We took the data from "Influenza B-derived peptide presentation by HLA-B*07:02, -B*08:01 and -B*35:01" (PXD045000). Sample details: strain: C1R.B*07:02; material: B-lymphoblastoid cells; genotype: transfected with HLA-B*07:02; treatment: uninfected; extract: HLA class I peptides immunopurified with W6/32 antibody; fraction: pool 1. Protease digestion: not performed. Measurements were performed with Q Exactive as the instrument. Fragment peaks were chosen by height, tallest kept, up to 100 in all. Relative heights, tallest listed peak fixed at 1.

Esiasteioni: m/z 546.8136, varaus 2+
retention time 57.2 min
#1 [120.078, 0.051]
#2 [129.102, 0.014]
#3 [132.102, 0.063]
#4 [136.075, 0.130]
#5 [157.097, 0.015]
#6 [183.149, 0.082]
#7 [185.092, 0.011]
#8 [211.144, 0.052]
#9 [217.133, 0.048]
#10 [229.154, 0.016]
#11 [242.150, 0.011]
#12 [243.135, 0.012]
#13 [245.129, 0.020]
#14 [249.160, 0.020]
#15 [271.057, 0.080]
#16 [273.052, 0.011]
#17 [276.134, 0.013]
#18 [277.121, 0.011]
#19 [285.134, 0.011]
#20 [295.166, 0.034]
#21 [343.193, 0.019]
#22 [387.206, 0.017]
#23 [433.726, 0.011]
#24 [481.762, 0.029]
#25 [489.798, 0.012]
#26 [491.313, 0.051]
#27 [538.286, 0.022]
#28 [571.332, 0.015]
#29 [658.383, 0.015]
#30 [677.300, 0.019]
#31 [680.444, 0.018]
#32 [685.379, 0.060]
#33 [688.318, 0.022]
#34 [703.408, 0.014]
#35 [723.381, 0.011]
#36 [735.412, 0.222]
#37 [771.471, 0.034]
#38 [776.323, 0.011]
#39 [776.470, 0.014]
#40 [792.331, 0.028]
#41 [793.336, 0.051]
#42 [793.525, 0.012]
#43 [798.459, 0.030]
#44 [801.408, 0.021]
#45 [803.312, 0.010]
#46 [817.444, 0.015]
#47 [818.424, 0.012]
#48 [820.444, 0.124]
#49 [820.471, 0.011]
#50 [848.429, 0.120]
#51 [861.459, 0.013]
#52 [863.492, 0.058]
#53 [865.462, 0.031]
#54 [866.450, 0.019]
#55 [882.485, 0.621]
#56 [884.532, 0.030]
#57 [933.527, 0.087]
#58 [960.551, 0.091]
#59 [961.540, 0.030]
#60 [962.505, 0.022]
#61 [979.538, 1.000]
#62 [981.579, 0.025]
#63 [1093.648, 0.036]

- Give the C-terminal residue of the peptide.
  Leucine or isoleucine, symbol L/I.

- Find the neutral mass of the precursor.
  It comes to 1091.613 Da, via (m/z − 1.00728) × 2.

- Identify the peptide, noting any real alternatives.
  {"LPFGRLNYL": 0.98}

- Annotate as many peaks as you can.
  120.078 (F immonium); 132.102 (y_1); 136.075 (Y immonium); 183.149 (a_2); 211.144 (b_2); 217.133 (PF-CO internal); 245.129 (PF internal); 295.166 (y_2); 481.762 (y_8-NH3(2+)); 571.332 (b_5); 685.379 (PFGRLN internal); 735.412 (y_6); 798.459 (b_7); 865.462 (y_7-NH3); 882.485 (y_7); 933.527 (a_8); 961.540 (b_8); 962.505 (y_8-NH3); 979.538 (y_8)

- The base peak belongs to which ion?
  The ion y_8 accounts for m/z 979.538: the last 8 residues (PFGRLNYL), charge 1+.

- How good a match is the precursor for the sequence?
  The theoretical value, m/z 546.8137, yields a relative error of -0.1 ppm.

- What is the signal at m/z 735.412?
  Ion: y_6. m/z: 735.412. Corresponds to the last 6 residues (GRLNYL), charge 1+.

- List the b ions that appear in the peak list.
  b2, b5, b7 and b8.